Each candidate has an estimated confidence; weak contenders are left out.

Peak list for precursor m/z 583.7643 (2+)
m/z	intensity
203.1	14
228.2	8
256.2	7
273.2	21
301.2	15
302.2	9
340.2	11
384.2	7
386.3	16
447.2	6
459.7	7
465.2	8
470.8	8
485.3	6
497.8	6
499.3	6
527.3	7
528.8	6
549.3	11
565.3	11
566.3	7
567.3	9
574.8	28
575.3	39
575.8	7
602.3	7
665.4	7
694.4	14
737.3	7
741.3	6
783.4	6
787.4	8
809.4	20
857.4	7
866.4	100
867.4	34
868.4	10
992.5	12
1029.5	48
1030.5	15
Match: HYGDEYINR
Match confidence: 0.99
Next best: none found
Mods: none | Molecular formula: C51H71N15O17 | Error: -1.0 ppm | Share of listed intensity explained: 59% | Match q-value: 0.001 | Protein: C-8 sterol isomerase ERG2 (ERG2, P32352) | Location: 69-77 | Species: Saccharomyces cerevisiae | Neutral mass: 1165.514 Da | Order not shown by the fragments: Y6-N8
Labelled peaks:
866.4 → y7
1029.5 → y8
867.4 → y7 M+1
574.8 → p-H2O²⁺
273.2 → a2
809.4 → y6
301.2 → b2
1030.5 → y8 M+1
694.4 → y5
992.5 → b8
565.3 → y4
340.2 → b3-H2O
737.3 → a6
602.3 → b5

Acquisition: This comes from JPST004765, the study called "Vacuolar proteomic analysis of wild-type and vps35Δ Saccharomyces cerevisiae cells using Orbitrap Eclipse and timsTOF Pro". Organism: Saccharomyces cerevisiae. Recorded for this sample: strain: BY4741; material: isolated vacuoles; genotype: wild type; time: stationary phase. The peptides result from digestion with trypsin. Expect fragment mass errors of up to 0.5 m/z.